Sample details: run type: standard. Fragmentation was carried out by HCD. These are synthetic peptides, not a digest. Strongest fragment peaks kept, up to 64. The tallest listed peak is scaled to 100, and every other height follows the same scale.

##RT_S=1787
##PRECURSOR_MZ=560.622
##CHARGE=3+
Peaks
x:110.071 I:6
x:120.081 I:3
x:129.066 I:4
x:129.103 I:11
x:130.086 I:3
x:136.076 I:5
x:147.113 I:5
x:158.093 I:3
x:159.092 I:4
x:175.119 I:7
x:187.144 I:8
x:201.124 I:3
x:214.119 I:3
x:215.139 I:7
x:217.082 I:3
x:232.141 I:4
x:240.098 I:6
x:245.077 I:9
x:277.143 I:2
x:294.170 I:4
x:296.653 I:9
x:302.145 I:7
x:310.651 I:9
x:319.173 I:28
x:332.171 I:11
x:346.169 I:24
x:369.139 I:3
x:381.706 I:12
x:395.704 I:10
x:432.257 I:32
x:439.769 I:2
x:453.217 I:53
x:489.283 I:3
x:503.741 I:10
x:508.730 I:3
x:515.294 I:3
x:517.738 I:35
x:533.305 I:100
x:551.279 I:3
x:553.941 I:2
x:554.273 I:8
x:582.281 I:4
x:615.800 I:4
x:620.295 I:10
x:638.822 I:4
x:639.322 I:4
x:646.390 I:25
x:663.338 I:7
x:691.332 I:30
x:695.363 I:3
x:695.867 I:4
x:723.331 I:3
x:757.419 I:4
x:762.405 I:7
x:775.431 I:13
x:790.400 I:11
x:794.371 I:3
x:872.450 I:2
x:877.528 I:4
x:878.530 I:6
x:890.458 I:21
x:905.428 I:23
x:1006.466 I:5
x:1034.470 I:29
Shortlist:
* HRYYAVDEITISGR - 99%
Molecular formula: C74H114N22O23
Intensity explained: 81%
Fragment annotation: {"y(1)+": 175.119, "y(2)+": 232.141, "y(3)+": 319.173, "y(4)+": 432.257, "y(5)+": 533.305, "y(6)+": 646.390, "y(7)+": 775.431, "y(8)+": 890.458, "b(2)+": 294.170, "b(4)+": 620.295, "b(4)++": 310.651, "b(5)+": 691.332, "b(5)++": 346.169, "b(6)+": 790.400, "b(6)++": 395.704, "b(7)+": 905.428, "b(7)++": 453.217, "b(8)+": 1034.470, "b(8)++": 517.738, "y(1)-NH3+": 158.093, "y(3)-NH3+": 302.145, "y(5)-H2O+": 515.294, "y(7)-H2O+": 757.419, "y(8)-H2O+": 872.450, "b(2)-NH3+": 277.143, "b(8)-H2O++": 508.730, "b(10)-H2O++": 615.800, "a(5)+": 663.338, "a(6)+": 762.405, "int. IT-CO": 187.144, "int. IS": 201.124, "int. IT": 215.139, "int. DE-CO": 217.082, "int. DE": 245.077, "int. RYYA": 554.273, "imm(H)": 110.071, "imm(Y)": 136.076}